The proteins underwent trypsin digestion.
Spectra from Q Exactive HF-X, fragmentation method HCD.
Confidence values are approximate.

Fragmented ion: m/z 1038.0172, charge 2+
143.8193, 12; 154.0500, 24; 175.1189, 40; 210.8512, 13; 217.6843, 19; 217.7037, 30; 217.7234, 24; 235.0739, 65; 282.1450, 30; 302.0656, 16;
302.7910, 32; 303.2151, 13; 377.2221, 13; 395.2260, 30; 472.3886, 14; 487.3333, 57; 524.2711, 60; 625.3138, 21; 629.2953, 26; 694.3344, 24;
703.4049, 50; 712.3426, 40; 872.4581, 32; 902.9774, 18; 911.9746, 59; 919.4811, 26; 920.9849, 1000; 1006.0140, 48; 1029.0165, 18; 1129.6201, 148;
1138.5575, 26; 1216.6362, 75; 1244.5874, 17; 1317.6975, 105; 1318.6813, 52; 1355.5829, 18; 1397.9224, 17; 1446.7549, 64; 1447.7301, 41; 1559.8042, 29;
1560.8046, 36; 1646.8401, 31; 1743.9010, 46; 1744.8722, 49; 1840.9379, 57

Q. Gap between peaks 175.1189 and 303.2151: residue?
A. The interval measures 128.0962 and matches lysine (K), residue mass 128.0950.

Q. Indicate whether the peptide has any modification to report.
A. Yes, this peptide has oxidation on M2.

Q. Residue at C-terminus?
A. Arginine, written R.

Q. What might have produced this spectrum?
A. SM(+15.99)PPSLETSPITDTDLAKR (99%)

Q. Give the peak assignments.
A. y17++ 920.9849, y10 1129.6201, y12 1317.6975, y11 1216.6362, b2 235.0739, y13 1446.7549, internal PPSLE 524.2711, y17-H2O++ 911.9746, y4 487.3333, y17 1840.9379, y6 703.4049, precursor-CH4SO++ 1006.0140, y16 1743.9010, y1 175.1189, y14 13C 1560.8046, y16++ 872.4581, y15 1646.8401, internal PPS 282.1450, internal PPSL 395.2260, y14 1559.8042, b6 629.2953, y8 919.4811, b11-H2O 1138.5575, b7-CH4SO 694.3344, internal PPSLET 625.3138, precursor-H2O++ 1029.0165, y2 303.2151